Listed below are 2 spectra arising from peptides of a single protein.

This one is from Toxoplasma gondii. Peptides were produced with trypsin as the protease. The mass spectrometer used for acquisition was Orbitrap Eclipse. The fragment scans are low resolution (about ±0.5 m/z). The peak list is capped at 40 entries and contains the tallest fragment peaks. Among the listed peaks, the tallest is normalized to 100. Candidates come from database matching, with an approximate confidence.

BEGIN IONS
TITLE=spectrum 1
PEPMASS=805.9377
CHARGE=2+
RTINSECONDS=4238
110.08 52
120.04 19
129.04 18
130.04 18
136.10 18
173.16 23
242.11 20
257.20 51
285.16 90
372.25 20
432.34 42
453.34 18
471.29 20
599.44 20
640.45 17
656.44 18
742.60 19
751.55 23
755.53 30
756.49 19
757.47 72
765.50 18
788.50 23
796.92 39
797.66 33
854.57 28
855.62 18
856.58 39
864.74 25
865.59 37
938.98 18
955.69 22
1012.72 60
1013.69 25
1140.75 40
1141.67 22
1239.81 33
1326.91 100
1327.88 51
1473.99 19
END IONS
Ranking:
* HFSVQGVVPLDSLGR (99%)
Identified fragments:
120.04 → imm. F
257.20 → a(2)
285.16 → b(2)
372.25 → b(3)
432.34 → y(4)
453.34 → b(4)-H2O
471.29 → b(4)
599.44 → b(5)
656.44 → b(6)
755.53 → b(7)
757.47 → y(7)
796.92 → p-H2O²⁺
854.57 → b(8)
855.62 → b(8) iso1
856.58 → y(8)
955.69 → y(9)
1012.72 → y(10)
1013.69 → y(10) iso1
1140.75 → y(11)
1141.67 → y(11) iso1
1239.81 → y(12)
1326.91 → y(13)
1327.88 → y(13) iso1
1473.99 → y(14)

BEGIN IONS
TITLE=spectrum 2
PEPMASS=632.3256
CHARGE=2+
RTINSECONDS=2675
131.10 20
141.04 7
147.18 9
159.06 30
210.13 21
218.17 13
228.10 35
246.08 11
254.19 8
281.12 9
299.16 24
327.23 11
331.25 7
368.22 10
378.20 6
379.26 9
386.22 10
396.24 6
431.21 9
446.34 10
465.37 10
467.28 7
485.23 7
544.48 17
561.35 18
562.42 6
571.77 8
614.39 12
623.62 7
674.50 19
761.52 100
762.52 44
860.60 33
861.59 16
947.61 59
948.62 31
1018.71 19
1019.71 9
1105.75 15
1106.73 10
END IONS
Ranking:
* GTSASVSIDDIAK (99%)
Identified fragments:
131.10 → a(2)
141.04 → b(2)-H2O
147.18 → y(1)
159.06 → b(2)
218.17 → a(3) or y(2)
228.10 → b(3)-H2O
246.08 → b(3)
299.16 → b(4)-H2O
331.25 → y(3)
386.22 → b(5)-H2O
446.34 → y(4)
465.37 → y(9)-H2O²⁺
485.23 → b(6)-H2O
544.48 → y(11)-H2O²⁺ or y(5)-NH3
561.35 → y(5)
623.62 → p-H2O²⁺
674.50 → y(6)
761.52 → y(7)
762.52 → y(7) iso1
860.60 → y(8)
861.59 → y(8) iso1
947.61 → y(9)
948.62 → y(9) iso1
1018.71 → y(10)
1019.71 → y(10) iso1
1105.75 → y(11)
1106.73 → y(11) iso1

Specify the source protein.
poly(ADP-ribose) glycohydrolase (TGME49_280380, A0A125YTH0).

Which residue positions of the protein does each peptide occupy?
GTSASVSIDDIAK (280-292), HFSVQGVVPLDSLGR (398-412).

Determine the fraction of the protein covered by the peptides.
Of 553 residues, they cover 28 (5%).